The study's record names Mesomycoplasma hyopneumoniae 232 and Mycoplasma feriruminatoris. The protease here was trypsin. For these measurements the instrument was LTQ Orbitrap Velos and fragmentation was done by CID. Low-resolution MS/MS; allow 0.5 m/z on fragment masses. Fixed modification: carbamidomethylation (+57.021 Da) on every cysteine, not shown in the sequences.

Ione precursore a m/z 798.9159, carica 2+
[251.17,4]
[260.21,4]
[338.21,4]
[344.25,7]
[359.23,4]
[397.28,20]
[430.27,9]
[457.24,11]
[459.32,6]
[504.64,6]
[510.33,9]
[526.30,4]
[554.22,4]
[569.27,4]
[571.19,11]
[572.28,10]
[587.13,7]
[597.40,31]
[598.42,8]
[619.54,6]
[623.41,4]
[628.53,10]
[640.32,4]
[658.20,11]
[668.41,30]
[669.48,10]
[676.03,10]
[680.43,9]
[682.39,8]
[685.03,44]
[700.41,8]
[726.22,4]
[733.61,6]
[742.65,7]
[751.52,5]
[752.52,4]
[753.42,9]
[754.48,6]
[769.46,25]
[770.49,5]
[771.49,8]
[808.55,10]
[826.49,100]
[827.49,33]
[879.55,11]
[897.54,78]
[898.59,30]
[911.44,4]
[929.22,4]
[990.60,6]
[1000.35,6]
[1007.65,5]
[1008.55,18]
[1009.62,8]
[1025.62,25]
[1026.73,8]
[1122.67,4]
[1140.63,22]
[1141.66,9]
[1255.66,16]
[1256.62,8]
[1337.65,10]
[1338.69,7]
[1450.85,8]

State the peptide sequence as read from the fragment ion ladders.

The 2+ precursor at m/z 798.9159 corresponds to a neutral mass of 1595.817 Da.

y-ion ladder, read starting at the C-terminus, from H2O plus a proton (19.018):
y2 260.21: +241.19 = a gap, perhaps K/Q + L/I
y3 397.28: +137.07 = H
y4 510.33: +113.05 = L/I
y5 597.40: +87.07 = S
y6 668.41: +71.01 = A
y7 769.46: +101.05 = T
y8 826.49: +57.03 = G
y9 897.54: +71.05 = A
y10 1025.62: +128.08 = K/Q
y11 1140.63: +115.01 = D
y12 1255.66: +115.03 = D
From the last y ion to the whole peptide (MH+): 341.16 = residues left unassigned

b series read N-terminus first; origin at a proton (1.007):
b? 457.24: +456.23 = residues left unassigned
b? 572.28: +115.04 = D
b? 700.41: +128.13 = K/Q
b? 771.49: +71.08 = A
b? 1000.35: +228.86 = a gap, perhaps D + N, or K/Q + T
b? 1337.65: +337.30 = residues left unassigned
b? 1450.85: +113.20 = L/I
From the end of the b ladder to the whole peptide (MH+, less water): 127.96 = K/Q

These singly charged ions give only part of the sequence: [341.16]DD(K/Q)AGTASLHL(K/Q). Mass does not tell L from I, so L stands for either.

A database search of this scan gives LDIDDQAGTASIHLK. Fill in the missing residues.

- LDI: calculated 341.195, observed 341.16
The whole peptide comes to 1595.816 Da, against 1595.817 measured.

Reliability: 99%
Ions assigned:
260.21: y2
397.28: y3
457.24: b4
510.33: y4
554.22: b5-18
572.28: b5
597.40: y5
598.42: y5 isotope
628.53: y12^2
668.41: y6
669.48: y6 isotope
676.03: y13-18^2
682.39: b6-18
685.03: y13^2
700.41: b6
751.52: y7-18
753.42: b7-18
769.46: y7
770.49: y7 isotope
771.49: b7
808.55: y8-18
826.49: y8
827.49: y8 isotope
879.55: y9-18
897.54: y9
898.59: y9 isotope
911.44: b9-18
1000.35: b10
1007.65: y10-18
1008.55: y10-17
1009.62: y10-17 isotope
1025.62: y10
1026.73: y10 isotope
1122.67: y11-18
1140.63: y11
1141.66: y11 isotope
1255.66: y12
1256.62: y12 isotope
1337.65: b13
1338.69: b13 isotope
1450.85: b14